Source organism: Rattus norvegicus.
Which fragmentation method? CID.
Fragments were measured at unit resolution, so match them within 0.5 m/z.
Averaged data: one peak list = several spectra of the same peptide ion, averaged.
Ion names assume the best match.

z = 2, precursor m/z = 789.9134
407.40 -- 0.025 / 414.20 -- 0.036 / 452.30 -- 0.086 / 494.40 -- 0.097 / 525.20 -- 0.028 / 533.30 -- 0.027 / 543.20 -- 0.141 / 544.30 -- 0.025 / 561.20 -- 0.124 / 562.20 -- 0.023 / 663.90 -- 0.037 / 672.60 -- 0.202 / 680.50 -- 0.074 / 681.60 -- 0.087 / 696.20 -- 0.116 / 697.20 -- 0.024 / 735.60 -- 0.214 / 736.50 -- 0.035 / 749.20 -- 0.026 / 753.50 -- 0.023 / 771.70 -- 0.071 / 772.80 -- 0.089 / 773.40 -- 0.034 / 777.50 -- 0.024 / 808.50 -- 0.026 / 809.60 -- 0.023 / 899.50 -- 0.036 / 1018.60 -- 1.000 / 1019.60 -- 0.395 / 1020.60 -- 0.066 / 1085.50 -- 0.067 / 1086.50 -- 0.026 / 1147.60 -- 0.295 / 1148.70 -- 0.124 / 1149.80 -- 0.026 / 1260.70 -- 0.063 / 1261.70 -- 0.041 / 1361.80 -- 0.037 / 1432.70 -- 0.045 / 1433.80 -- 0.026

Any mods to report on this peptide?
Yes. Modification entry: carbamidomethylation on C2.

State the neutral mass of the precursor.
1577.812 Da, from (m/z − 1.00728) × 2.

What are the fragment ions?
m/z 407.40: y3
m/z 414.20: b4-H2O
m/z 452.30: y8-H2O^2+
m/z 494.40: y4
m/z 533.30: a5
m/z 543.20: b5-H2O
m/z 544.30: b5-H2O isotope
m/z 561.20: b5
m/z 562.20: b5 isotope
m/z 672.60: y12-H2O^2+
m/z 680.50: y6
m/z 681.60: y12^2+
m/z 753.50: b7-H2O
m/z 808.50: y7
m/z 899.50: b8
m/z 1018.60: y9
m/z 1019.60: y9 isotope
m/z 1085.50: b10
m/z 1086.50: b10 isotope
m/z 1147.60: y10
m/z 1148.70: y10 isotope
m/z 1260.70: y11
m/z 1261.70: y11 isotope
m/z 1361.80: y12
m/z 1432.70: b13
m/z 1433.80: b13 isotope

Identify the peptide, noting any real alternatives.
- GC[Carbamidomethyl]TLEPIQSVSFLK	0.99

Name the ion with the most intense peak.
m/z 1018.60, ion y9, the last 9 residues (PIQSVSFLK), charge 1+.

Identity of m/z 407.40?
You are looking at y3 at m/z 407.40, which corresponds to the last 3 residues (FLK), charge 1+.

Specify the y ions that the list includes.
y3, y4, y6, y7, y9, y10, y11 and y12.

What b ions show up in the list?
b5, b8, b10 and b13.